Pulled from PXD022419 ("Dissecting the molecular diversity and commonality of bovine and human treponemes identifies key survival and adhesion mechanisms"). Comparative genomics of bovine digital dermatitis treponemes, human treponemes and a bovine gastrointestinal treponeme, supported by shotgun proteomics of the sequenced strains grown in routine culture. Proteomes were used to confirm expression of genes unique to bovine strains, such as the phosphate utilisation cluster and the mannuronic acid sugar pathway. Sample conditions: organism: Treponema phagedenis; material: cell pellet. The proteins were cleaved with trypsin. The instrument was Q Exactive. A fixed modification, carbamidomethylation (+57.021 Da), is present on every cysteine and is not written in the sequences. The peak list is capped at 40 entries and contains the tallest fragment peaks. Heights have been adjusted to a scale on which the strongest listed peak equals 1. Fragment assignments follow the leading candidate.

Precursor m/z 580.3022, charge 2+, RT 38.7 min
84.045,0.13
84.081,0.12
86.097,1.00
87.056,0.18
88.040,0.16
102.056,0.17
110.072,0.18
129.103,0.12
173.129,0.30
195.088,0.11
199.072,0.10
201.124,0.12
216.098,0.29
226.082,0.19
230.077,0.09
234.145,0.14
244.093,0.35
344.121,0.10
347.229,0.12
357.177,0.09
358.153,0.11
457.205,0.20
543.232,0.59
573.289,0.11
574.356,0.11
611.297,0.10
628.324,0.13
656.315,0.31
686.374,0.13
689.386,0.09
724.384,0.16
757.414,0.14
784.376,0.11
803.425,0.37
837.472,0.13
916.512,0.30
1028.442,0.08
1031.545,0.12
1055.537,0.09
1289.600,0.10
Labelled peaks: y2 +SK (234.145), y3 +L (347.229), y5 +NI (574.356), y6 +D (689.386), y7 +N (803.425), y8 +I (916.512), b2 +NE (244.093), b3 +I (357.177), y1-H2O (129.103), b2-H2O (226.082), a1 (87.056), a2 (216.098), int LS-CO (173.129), int LS (201.124), int ND (230.077), int NDN (344.121), int INDN (457.205), imm. E-H2O (84.045), imm. K-NH3 (84.081), imm. L/I (86.097), imm. D (88.040), imm. E (102.056)
Possible sequences:
* NEINDNILSK (confidence 99%)
PTMs: none
Theoretical neutral mass: 1158.5881 Da
Mass error: +1.5 ppm
Protein: Flagellar protein FliL (fliL, Q56333)
Residues: 155-164
Neutral mass: 1158.590 Da
Probably co-isolated: HGYANIQENI, charge 2, m/z 579.78; its peaks: b2 (195.088), b3 (358.153), b5 (543.232), b6 (656.315), b7 (784.376)